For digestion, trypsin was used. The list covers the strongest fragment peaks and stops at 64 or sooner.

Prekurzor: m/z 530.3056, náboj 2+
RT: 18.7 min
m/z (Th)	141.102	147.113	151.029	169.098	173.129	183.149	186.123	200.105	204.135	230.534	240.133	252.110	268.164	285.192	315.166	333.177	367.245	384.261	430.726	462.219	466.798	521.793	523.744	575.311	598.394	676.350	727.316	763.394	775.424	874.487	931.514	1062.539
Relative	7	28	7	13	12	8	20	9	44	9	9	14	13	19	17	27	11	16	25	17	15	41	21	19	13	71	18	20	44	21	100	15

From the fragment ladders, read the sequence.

Neutral precursor mass: 1058.597 Da, from m/z 530.3056 at charge 2+.

Start at 19.018 (water plus a proton) and follow the y series from the C-terminus:
y1 147.113: +128.095 = K
y2 204.135: +57.022 = G
y3 333.177: +129.042 = E
y4 462.219: +129.042 = E
y5 575.311: +113.092 = L/I
y6 676.350: +101.039 = T
y7 775.424: +99.074 = V
y8 874.487: +99.063 = V
y9 931.514: +57.027 = G
From the last y ion to the whole peptide (MH+): 128.09 = K

For the b series, read from the N-terminus and start from a proton (1.007):
b2 186.123: +185.116 = a gap consistent with G + K
b3 285.192: +99.069 = V
b4 384.261: +99.069 = V
b6 598.394: +214.133 = a gap consistent with L/I + T

KGVVTLEEGK matches; calculated mass 1058.597 Da. The masses do not tell L from I, so that choice is not read from the ladders.

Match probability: 0.99
Ions assigned: 147.113 y1 +K | 204.135 y2 +G | 333.177 y3 +E | 462.219 y4 +E | 575.311 y5 +L | 676.350 y6 +T | 775.424 y7 +V | 874.487 y8 +V | 931.514 y9 +G | 186.123 b2 +KG | 285.192 b3 +V | 384.261 b4 +V | 598.394 b6 +TL | 315.166 y3-H2O | 169.098 b2-NH3 | 268.164 b3-NH3 | 521.793 parent-NH3^2+